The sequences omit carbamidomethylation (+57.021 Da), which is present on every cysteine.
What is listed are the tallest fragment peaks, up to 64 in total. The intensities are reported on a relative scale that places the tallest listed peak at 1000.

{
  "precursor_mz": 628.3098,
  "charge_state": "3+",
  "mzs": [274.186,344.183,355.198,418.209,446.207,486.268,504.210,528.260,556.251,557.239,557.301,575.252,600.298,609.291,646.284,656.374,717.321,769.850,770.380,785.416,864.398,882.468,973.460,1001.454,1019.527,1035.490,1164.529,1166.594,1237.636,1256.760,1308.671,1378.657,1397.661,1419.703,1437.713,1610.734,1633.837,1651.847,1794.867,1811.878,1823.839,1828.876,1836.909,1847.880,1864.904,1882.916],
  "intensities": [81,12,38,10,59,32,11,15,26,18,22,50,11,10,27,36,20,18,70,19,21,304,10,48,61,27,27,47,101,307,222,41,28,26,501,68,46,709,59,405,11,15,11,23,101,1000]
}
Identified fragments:
274.186	y2
344.183	int. K[hydroxyisobutyryl]E
418.209	a3
446.207	b3
486.268	y4
504.210	int. CK[hydroxyisobutyryl]E
557.239	b4-18
557.301	y5
575.252	b4
609.291	int. PEVAPD
646.284	b5
656.374	y6
717.321	b6
785.416	y7
864.398	b7
882.468	y8
973.460	a8
1001.454	b8
1019.527	y9
1166.594	y10
1237.636	y11
1308.671	y12
1397.661	b12
1419.703	y13-18
1437.713	y13
1633.837	y14-18
1651.847	y14
1794.867	y15-17
1811.878	y15
1882.916	parent
Best candidate: ACK[hydroxyisobutyryl]EAAFHPEVAPDVR
Posterior probability: 0.80

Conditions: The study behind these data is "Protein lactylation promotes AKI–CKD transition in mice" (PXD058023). The sample under study is from Mus musculus. The sample: material: kidney. For digestion, trypsin was used. Run on timsTOF Pro. Charge deconvolution was applied to those fragments whose charge was readable.